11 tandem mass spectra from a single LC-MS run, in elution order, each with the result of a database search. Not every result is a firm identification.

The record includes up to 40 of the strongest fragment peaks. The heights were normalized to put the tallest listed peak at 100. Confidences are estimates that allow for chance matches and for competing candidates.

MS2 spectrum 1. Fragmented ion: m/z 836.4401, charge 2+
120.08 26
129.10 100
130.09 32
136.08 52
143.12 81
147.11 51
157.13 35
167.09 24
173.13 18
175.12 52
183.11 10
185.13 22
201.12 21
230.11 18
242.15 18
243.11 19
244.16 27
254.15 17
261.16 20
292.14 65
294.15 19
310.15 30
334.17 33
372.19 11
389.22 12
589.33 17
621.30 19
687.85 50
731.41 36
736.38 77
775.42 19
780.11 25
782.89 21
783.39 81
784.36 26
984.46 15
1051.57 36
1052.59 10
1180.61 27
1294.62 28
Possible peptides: none found

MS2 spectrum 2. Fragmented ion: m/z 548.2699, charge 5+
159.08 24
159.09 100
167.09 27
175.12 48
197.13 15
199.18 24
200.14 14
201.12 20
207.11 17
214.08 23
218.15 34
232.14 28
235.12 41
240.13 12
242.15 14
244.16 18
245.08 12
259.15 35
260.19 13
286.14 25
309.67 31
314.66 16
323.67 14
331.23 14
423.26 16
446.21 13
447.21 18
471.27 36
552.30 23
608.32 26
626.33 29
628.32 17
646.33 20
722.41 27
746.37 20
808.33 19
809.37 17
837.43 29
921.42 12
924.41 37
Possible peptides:
- KTHATSFDAGDVPHFLSAEDHPAQR selected as M+3 (0.55)
Peaks accounted for: y1 = 175.12 | y4 = 471.27 | y5 = 608.32 | b6 = 626.33

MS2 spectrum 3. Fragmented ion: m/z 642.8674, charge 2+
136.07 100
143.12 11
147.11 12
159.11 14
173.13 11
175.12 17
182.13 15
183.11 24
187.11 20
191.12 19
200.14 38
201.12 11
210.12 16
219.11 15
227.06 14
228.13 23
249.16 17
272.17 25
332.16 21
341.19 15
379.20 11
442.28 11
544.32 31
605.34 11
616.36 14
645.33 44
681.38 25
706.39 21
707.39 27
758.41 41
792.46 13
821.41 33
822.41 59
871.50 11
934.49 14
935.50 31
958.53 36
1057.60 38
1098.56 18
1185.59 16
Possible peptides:
- QVVSILGE(cam)NIR (0.70)
Peaks accounted for: y1 = 175.12 | y5 = 645.33 | y6 = 758.41 | y7 = 871.50 | y8 = 958.53 | y9 = 1057.60 | b2 = 228.13 | b2-H2O = 210.12 | a2 = 200.14

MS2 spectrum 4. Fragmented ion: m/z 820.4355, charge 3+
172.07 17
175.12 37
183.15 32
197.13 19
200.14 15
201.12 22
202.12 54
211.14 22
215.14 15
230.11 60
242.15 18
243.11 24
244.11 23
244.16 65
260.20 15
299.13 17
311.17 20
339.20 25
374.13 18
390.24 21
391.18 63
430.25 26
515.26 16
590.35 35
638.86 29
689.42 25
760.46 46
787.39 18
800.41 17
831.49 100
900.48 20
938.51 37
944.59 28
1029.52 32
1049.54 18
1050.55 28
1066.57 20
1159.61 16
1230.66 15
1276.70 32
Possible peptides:
- (cam)-TASVKDQIELSGNDIAAVSLTAAK (0.30)
Peaks accounted for: y4 = 390.24 | y6 = 590.35 | y7 = 689.42 | y8 = 760.46 | y9 = 831.49 | y10 = 944.59 | y13 = 1230.66 | b2 = 230.11 | b7 = 787.39 | b8 = 900.48 | b9 = 1029.52 | b9²⁺ = 515.26 | y2-H2O = 200.14 | y2-NH3 = 201.12 | b3-H2O = 299.13 | a2 = 202.12 | int GN = 172.07 | int LT-H2O = 197.13 | int LT = 215.14 | int QI = 242.15 | int SGND = 374.13

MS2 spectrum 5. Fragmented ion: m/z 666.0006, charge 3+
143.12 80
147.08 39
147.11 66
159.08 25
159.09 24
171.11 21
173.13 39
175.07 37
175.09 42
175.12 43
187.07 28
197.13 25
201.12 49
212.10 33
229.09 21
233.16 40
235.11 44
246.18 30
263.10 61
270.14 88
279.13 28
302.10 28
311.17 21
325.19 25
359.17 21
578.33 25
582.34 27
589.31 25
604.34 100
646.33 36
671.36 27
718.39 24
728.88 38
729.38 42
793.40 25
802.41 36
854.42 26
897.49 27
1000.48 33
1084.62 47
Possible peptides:
- GITSFTPVQ(deam)AEAFGPVM(ox)AR (0.75)
Peaks accounted for: y1 = 175.12 | y5 = 589.31 | y6 = 646.33 | y7 = 793.40 | b2 = 171.11 | y6-CH4SO = 582.34 | a2 = 143.12

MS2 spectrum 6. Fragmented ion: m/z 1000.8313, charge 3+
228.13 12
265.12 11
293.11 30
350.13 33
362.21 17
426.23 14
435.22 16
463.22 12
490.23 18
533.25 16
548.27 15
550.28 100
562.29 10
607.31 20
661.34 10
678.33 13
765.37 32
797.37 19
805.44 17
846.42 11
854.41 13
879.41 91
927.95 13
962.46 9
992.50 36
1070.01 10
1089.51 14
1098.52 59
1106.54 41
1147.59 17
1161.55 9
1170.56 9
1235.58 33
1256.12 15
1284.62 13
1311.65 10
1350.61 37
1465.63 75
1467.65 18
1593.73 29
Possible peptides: none found

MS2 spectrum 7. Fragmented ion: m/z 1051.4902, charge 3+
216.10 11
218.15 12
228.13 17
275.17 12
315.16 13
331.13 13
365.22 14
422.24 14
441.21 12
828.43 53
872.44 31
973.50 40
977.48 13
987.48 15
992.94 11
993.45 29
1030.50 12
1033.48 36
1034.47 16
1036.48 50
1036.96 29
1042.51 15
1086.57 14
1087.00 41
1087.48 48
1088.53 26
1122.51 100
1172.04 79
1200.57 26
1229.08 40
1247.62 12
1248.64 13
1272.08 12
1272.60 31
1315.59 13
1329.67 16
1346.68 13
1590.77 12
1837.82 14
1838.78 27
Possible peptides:
- FGFGSNSLVATSFC(cam)SDEVNRPLETD(cam)FAK (0.20)
- FGFGSNSLVATSFC(cam)SDEVNRPLE(cam)TDFAK (0.15)
Positional isomers that this scan does not fully resolve.
Peaks accounted for (first sequence): y2 = 218.15 | y3 = 365.22 | y8 = 977.48 | y10 = 1247.62 | y11 = 1346.68 | y13 = 1590.77 | y15 = 1837.82 | y16²⁺ = 992.94 | y17²⁺ = 1036.48 | y18²⁺ = 1087.00 | y19²⁺ = 1122.51 | y20²⁺ = 1172.04 | y22²⁺ = 1272.08 | y11-NH3 = 1329.67 | int NSL = 315.16 | y10 M+1 = 1248.64

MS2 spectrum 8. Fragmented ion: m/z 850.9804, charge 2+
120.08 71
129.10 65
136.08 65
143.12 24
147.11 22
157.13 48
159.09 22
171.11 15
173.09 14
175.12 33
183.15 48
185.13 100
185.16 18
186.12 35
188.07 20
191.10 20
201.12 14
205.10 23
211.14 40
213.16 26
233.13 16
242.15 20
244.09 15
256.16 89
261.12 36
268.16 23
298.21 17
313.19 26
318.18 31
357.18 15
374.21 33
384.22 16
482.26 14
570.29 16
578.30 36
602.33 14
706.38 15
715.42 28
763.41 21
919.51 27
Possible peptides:
- ALALGADAVGVGKPYLW (0.90)
Peaks accounted for: y1 = 205.10 | y2 = 318.18 | y4 = 578.30 | y6 = 763.41 | y8 = 919.51 | b2 = 185.13 | b3 = 256.16 | a2 = 157.13 | int ALG = 242.15 | int GAD = 244.09 | int LAL = 298.21 | int ALGA = 313.19 | int LGAD = 357.18 | int PYL = 374.21 | imm. Y = 136.08 | imm. W = 159.09

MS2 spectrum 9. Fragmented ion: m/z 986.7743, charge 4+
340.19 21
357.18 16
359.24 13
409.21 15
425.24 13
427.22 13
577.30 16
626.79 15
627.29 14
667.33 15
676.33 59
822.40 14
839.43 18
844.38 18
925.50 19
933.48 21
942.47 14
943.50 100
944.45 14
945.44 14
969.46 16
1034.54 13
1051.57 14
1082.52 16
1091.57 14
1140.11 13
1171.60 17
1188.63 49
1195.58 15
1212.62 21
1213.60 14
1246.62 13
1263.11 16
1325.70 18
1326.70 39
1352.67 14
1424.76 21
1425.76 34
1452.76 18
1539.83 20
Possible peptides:
- VPSTRDEGTPLESVVPVLDTNQALVLC(cam)QTLHDVALR selected as M+1 (0.60)
Peaks accounted for: y3 = 359.24 | y10 = 1212.62 | y11 = 1325.70 | y12 = 1424.76 | y20²⁺ = 1140.11 | y21²⁺ = 1188.63 | y28³⁺ = 1034.54 | b11²⁺ = 577.30 | y10-NH3 = 1195.58 | b13-H2O²⁺ = 676.33 | int PLE = 340.19 | int PVLD = 425.24 | int PLES = 427.22 | y11 M+1 = 1326.70 | y12 M+1 = 1425.76

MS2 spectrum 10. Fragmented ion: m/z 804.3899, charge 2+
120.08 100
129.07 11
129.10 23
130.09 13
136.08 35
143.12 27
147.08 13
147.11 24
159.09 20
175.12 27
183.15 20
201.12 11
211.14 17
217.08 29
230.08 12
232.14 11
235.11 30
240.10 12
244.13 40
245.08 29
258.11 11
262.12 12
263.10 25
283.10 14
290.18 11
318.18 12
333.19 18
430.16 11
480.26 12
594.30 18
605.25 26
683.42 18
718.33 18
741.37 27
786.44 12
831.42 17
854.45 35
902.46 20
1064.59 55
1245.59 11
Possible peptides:
- DEQGNPILFNFWK (0.90)
Peaks accounted for: y1 = 147.11 | y2 = 333.19 | y3 = 480.26 | y4 = 594.30 | y5 = 741.37 | y6 = 854.45 | y8 = 1064.59 | b2 = 245.08 | b4 = 430.16 | y1-H2O = 129.10 | y1-NH3 = 130.09 | a2 = 217.08 | int PI-CO = 183.15 | int PI = 211.14 | int EQ-H2O = 240.10 | int EQ = 258.11 | int FN = 262.12 | imm. F = 120.08 | imm. W = 159.09

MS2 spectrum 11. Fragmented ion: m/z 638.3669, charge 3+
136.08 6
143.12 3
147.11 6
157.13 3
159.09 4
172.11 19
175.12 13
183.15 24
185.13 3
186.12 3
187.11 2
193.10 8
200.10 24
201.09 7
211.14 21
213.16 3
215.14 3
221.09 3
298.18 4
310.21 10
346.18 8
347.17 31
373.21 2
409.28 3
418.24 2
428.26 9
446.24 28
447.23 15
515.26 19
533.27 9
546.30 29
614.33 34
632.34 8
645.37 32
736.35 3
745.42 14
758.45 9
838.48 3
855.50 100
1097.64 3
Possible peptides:
- (cam)-AAFVSVLAEIPLVVTGNR (0.75)
Peaks accounted for: y1 = 175.12 | y3 = 346.18 | y4 = 447.23 | y5 = 546.30 | y6 = 645.37 | y7 = 758.45 | y8 = 855.50 | y8²⁺ = 428.26 | y10 = 1097.64 | b2 = 200.10 | b3 = 347.17 | b4 = 446.24 | b5 = 533.27 | b6 = 632.34 | b7 = 745.42 | y8-NH3 = 838.48 | b5-H2O = 515.26 | b6-H2O = 614.33 | a2 = 172.11 | a4 = 418.24 | int LA-CO = 157.13 | int IP-CO = 183.15 | int LA = 185.13 | int VS = 187.11 | int AE = 201.09 | int IP = 211.14 | int VL = 213.16 | int PLV = 310.21 | int PLVV = 409.28

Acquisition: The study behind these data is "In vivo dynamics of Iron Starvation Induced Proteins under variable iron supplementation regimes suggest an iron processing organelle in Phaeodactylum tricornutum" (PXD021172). Organism: Phaeodactylum tricornutum. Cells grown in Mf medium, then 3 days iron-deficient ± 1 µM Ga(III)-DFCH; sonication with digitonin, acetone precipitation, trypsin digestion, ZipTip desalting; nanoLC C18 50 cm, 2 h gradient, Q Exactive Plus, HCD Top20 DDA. Sample details: material: cells. Digestion enzyme: trypsin. The instrument in this experiment was Q Exactive Plus.